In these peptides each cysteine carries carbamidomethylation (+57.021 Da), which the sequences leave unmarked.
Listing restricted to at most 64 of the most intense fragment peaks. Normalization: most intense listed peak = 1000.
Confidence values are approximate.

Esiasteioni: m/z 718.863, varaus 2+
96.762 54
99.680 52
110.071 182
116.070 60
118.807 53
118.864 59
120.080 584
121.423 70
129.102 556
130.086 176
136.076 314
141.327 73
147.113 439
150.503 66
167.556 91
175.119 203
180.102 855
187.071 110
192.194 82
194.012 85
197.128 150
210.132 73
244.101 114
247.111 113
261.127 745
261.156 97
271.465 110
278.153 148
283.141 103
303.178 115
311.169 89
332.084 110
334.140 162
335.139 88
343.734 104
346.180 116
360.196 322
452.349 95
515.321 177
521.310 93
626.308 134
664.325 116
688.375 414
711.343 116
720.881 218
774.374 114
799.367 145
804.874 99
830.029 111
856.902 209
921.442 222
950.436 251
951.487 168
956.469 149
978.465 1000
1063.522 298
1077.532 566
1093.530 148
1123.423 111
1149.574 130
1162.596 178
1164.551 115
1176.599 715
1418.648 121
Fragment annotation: 175.119 is y1, 303.178 is y2, 774.374 is y6, 978.465 is y8, 1077.532 is y9, 1176.599 is y10, 261.127 is b2, 360.196 is b3, 921.442 is b8, 197.128 is b2-64, 334.140 is internal GFE, 346.180 is internal M[+15.9949]VV, 120.080 is immonium F
ID: IM[+15.9949]VVGFEENVQR
Assignment confidence: 0.99
PTMs: oxidation on M2; Formula: C62H101N17O20S; Calculated monoisotopic mass: 1435.7130 Da; Share of listed intensity explained: 38%; Cleavages seen: 7 of 11; Observed mass: 1435.711 Da

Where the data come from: This one is from Prevotella intermedia ATCC 25611 = DSM 20706. Protease for the digest: trypsin. The spectra were recorded on Orbitrap Fusion Lumos.